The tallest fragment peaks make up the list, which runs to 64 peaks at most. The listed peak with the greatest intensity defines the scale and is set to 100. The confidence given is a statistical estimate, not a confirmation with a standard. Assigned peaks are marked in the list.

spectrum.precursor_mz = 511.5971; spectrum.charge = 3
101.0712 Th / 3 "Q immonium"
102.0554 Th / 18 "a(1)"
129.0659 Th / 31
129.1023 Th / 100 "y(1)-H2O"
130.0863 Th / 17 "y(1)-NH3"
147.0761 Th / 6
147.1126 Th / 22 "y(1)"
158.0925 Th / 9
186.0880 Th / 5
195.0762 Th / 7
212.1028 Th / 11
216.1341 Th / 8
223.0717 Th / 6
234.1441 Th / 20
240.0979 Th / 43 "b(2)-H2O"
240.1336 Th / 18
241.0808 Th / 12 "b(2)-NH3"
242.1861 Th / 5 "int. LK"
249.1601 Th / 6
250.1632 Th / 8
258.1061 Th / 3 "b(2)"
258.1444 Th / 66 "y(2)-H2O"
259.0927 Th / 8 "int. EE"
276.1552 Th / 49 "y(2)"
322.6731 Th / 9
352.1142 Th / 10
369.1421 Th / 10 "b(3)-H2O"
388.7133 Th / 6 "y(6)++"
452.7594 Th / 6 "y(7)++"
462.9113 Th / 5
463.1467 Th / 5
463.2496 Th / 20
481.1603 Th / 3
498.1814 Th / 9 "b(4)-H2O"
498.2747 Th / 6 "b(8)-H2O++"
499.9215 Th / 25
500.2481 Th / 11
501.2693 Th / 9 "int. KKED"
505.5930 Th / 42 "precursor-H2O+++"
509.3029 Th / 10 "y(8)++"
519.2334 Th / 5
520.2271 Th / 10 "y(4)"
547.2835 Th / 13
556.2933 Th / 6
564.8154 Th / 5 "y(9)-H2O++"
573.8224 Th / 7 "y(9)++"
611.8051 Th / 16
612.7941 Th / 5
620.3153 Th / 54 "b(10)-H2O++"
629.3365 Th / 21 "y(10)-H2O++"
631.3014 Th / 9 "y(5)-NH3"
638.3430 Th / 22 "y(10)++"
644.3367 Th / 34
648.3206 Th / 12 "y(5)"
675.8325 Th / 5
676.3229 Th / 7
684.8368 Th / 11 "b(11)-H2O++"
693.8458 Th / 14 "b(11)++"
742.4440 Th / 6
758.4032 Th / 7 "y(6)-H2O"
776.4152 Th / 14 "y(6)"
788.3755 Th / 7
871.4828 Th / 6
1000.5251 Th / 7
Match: EQEELKKKEDEK
How sure: confident, 99%
Modified residues: none
Theoretical neutral mass: 1531.7730 Da
Error: -2.3 ppm
Bonds covered: 9 of 11
Protein: U2 snRNP-associated SURP motif-containing protein (U2SURP, O15042)
Position in protein: 100-111
Precursor neutral mass: 1531.769 Da

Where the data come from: The biological source of the sample is Homo sapiens. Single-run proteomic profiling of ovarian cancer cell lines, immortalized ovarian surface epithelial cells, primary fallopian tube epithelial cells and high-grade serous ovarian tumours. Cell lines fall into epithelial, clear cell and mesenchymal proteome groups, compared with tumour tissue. The sample was digested using trypsin. The fragmentation method was HCD.